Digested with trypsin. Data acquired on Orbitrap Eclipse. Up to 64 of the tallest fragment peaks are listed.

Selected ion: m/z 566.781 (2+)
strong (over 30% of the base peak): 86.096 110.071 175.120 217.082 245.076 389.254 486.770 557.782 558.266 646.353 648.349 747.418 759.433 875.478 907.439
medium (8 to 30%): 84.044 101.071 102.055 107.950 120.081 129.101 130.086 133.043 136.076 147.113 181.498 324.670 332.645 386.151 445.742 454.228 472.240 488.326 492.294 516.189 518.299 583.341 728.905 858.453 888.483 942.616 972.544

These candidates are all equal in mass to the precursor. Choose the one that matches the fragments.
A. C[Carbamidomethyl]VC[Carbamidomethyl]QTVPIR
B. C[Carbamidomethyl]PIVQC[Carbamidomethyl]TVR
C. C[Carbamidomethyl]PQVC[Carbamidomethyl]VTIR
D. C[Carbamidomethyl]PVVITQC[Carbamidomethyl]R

C, which is C[Carbamidomethyl]PQVC[Carbamidomethyl]VTIR.

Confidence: strong, 90%
Peak annotations: y5 at 648.349, y6 at 747.418, y7 at 875.478, p-H2O(2+) at 557.782, y8(2+) at 486.770, Imm-L/I at 86.096, y3 at 389.254, y1 at 175.120, p-NH3(2+) at 558.266, b3 at 386.151, Imm-Q at 101.071, y8 at 972.544, y7-NH3 at 858.453, a1 at 133.043, Imm-Q-NH3 at 84.044, y4 at 488.326